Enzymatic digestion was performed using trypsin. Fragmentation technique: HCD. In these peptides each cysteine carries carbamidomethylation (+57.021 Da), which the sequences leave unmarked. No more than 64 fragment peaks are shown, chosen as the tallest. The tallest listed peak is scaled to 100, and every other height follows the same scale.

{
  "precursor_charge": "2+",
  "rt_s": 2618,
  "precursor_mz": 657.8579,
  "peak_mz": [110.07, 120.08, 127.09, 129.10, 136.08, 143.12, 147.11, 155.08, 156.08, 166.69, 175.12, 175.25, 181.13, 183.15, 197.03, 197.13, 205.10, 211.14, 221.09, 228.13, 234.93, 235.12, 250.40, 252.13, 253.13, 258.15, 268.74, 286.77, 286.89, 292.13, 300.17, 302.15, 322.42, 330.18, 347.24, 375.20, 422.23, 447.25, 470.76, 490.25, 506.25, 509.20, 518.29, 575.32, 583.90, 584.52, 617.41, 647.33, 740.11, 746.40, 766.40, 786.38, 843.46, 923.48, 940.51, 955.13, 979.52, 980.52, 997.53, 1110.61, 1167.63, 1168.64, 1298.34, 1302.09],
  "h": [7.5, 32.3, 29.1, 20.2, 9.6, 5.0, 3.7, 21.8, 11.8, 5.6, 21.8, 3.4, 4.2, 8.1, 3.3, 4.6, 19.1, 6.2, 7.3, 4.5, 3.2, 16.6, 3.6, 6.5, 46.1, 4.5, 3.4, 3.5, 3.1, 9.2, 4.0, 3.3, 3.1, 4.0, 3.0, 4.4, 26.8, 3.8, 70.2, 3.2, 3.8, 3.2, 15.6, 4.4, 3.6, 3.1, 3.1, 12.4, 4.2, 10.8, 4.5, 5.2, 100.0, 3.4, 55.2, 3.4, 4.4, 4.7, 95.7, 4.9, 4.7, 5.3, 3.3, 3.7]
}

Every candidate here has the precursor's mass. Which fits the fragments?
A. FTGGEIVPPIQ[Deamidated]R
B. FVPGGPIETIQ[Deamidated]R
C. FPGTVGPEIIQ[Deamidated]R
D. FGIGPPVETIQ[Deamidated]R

Select D (FGIGPPVETIQ[Deamidated]R).

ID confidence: 99%
Ion assignments: 120.08 [imm. F]; 127.09 [int(GP-CO)]; 155.08 [int(GP)]; 175.12 [y1]; 197.13 [int(PV)]; 205.10 [b2]; 228.13 [int(GIG)]; 252.13 [int(GPP)]; 300.17 [b3-H2O]; 375.20 [b4]; 422.23 [y7++]; 470.76 [y8++]; 518.29 [y4]; 575.32 [y11-H2O++]; 647.33 [y5]; 746.40 [y6]; 843.46 [y7]; 923.48 [y8-NH3]; 940.51 [y8]; 979.52 [y9-H2O]; 980.52 [y9-H2O iso1]; 997.53 [y9]; 1110.61 [y10]; 1167.63 [y11]